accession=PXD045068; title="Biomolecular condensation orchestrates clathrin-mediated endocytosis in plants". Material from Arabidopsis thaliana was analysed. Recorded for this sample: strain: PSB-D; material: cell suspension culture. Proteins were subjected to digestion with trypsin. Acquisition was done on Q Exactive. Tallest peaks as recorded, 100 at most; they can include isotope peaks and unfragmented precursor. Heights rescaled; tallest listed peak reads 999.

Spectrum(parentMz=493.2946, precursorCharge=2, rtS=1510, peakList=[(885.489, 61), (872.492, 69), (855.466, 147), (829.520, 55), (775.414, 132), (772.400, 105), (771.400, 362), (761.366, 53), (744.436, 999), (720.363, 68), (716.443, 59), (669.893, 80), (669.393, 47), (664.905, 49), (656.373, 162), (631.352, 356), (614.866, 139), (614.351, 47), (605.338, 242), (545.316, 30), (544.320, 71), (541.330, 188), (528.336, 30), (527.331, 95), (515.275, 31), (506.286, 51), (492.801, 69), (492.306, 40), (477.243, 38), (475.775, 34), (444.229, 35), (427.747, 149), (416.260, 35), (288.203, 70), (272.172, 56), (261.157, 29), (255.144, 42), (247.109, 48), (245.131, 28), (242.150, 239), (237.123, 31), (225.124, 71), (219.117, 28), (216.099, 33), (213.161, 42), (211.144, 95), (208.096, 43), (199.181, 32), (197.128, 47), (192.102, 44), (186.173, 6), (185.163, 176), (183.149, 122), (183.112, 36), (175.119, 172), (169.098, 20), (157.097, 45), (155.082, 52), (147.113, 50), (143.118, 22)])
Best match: LQLSQQIR
Probability: 0.99
Modifications: none
Calculated mass: 984.5716 Da
Error: +3.1 ppm
Explained intensity: 42%
Neutral mass: 984.575 Da
Stretches of unproven order: none
Peak annotations: [(175.119, "y1"), (288.203, "y2"), (416.260, "y3"), (544.320, "y4"), (631.352, "y5"), (744.436, "y6"), (872.492, "y7"), (242.150, "b2"), (855.466, "y7-NH3"), (427.747, "y7-H2O^2"), (225.124, "b2-NH3"), (216.099, "SQ internal")]